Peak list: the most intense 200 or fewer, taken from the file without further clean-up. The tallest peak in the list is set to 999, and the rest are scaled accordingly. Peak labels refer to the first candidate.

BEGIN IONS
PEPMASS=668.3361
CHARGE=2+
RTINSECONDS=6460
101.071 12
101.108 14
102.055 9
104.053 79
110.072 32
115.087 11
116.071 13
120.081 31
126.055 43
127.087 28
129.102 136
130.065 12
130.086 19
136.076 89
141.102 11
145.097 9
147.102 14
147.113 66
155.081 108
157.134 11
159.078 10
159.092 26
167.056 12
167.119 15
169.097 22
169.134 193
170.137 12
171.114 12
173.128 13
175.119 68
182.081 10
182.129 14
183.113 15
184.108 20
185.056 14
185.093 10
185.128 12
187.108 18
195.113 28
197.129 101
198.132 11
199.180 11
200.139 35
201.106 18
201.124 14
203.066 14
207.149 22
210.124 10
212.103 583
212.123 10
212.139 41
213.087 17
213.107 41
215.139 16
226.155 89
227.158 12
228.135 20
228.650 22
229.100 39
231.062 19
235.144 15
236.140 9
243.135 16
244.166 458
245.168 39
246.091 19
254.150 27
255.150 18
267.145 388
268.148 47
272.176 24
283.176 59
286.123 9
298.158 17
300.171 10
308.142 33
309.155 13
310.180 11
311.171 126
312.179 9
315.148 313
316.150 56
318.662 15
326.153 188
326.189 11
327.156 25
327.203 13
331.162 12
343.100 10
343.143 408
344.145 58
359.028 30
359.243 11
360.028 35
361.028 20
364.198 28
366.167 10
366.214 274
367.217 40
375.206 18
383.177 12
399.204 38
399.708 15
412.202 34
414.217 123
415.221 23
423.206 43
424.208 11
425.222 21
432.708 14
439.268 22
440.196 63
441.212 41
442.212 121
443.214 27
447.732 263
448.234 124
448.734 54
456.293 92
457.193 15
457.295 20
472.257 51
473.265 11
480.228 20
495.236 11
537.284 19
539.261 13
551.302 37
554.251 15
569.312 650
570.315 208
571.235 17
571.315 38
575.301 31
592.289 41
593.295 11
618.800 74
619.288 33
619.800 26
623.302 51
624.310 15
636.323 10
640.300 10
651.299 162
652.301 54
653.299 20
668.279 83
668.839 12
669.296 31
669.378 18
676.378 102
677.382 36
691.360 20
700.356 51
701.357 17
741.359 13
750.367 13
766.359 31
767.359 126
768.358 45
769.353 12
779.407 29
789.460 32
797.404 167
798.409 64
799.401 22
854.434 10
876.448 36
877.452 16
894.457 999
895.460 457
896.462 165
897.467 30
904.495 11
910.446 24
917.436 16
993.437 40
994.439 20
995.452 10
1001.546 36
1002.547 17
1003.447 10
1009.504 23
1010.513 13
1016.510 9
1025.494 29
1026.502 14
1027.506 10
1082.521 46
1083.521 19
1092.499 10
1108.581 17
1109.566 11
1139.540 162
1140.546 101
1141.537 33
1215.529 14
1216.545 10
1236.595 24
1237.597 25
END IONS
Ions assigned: 101.11 (K immonium) | 104.05 (M immonium) | 127.09 (PG-CO internal) | 129.10 (y1-H2O) | 130.09 (y1-NH3) | 147.11 (y1) | 155.08 (PG internal) | 167.12 (PP-CO internal) | 169.13 (a2) | 170.14 (a2 iso1) | 195.11 (PP internal) | 197.13 (b2) | 198.13 (b2 iso1) | 201.11 (MP-CO internal) | 212.10 (PGG internal) | 226.16 (a3) | 227.16 (a3 iso1) | 229.10 (MP internal) | 236.14 (b3-H2O) | 244.17 (y2) | 245.17 (y2 iso1) | 246.09 (GGM internal) | 254.15 (b3) | 283.18 (a4) | 286.12 (GMP internal) | 311.17 (b4) | 326.15 (MPP internal) | 327.16 (MPP internal iso1) | 343.14 (PGGM internal) | 344.15 (PGGM internal iso1) | 375.21 (y3) | 383.18 (GMPP internal) | 399.20 (y7²⁺) | 399.71 (y7²⁺ iso1) | 414.22 (a5) | 415.22 (a5 iso1) | 423.21 (PPMP internal) | 424.21 (PPMP internal iso1) | 440.20 (PGGMP internal) | 442.21 (b5) | 443.21 (b5 iso1) | 447.73 (y8²⁺) | 448.23 (y8²⁺ iso1) | 448.73 (y8²⁺ iso2) | 457.19 (MPPM internal) | 472.26 (y4) | 473.27 (y4 iso1) | 539.26 (b6) | 569.31 (y5) | 570.32 (y5 iso1) | 571.32 (y5 iso2) | 618.80 (y12²⁺) | 636.32 (b7) | 651.30 (PPMPPM internal) | 652.30 (PPMPPM internal iso1) | 653.30 (PPMPPM internal iso2) | 700.36 (y6) | 701.36 (y6 iso1) | 767.36 (b8) | 768.36 (b8 iso1) | 797.40 (y7) | 798.41 (y7 iso1) | 894.46 (y8) | 895.46 (y8 iso1) | 896.46 (y8 iso2) | 897.47 (y8 iso3) | 1025.49 (y9) | 1026.50 (y9 iso1) | 1027.51 (y9 iso2) | 1082.52 (y10) | 1083.52 (y10 iso1) | 1092.50 (b11) | 1139.54 (y11) | 1140.55 (y11 iso1) | 1236.60 (y12) | 1237.60 (y12 iso1)
Best hit: VPGGMPPMPPMPK - confident
Modifications: none
Molecular formula: C60H98N14O14S3
Precursor error: +2.1 ppm
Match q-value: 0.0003
Protein: non-specific serine/threonine protein kinase (CHLRE_12g560350v5, A0A2K3D5H6)
Location: 368-380
Organism: Chlamydomonas reinhardtii
Stretches of unproven order: none

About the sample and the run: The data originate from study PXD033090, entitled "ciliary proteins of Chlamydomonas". Species of origin: Chlamydomonas reinhardtii. Recorded for this sample: strain: 21gr (CC-1690, mt+); genotype: wild type; material: cilia. enzyme=trypsin. Tandem mass spectra were obtained on Q Exactive HF by means of HCD fragmentation.